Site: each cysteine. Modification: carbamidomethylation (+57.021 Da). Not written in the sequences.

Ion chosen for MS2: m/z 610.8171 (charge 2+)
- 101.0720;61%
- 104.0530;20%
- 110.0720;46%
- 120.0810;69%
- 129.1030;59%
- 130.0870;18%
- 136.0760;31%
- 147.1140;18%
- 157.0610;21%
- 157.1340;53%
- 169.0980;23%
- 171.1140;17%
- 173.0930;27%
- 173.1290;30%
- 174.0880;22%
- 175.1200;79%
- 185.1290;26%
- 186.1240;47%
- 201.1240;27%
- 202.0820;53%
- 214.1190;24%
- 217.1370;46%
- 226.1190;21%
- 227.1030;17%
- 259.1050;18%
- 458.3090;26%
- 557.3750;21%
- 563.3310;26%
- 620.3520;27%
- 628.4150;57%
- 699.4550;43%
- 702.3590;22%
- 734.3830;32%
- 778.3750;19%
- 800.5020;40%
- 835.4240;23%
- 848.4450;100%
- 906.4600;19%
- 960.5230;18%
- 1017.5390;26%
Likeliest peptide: MLQPMGPPPPR (high)
Mods: none; Calculated mass: 1219.6206 Da; Error: -0.8 ppm; Intensity explained: 26%; Bonds covered: 4 of 10; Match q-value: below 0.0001; Organism: Neurospora crassa; Measured neutral mass: 1219.620 Da; Order not shown by the fragments: M1-Q3, P4-M5
Ions assigned:
848.4450 y8
175.1200 y1
101.0720 Imm-Q
217.1370 a2
620.3520 y6
563.3310 y5
104.0530 Imm-M

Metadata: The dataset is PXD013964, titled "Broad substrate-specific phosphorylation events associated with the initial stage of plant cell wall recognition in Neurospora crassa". Biological source: Neurospora crassa. Conditions of this sample: strain: FGSC 2489; genotype: wild type; medium: Vogel's salts, pre-grown on 2% sucrose; treatment: cellobiose; dose: 0.5%; time: 2 minute. Cleaved with trypsin. Spectra were acquired on Q Exactive.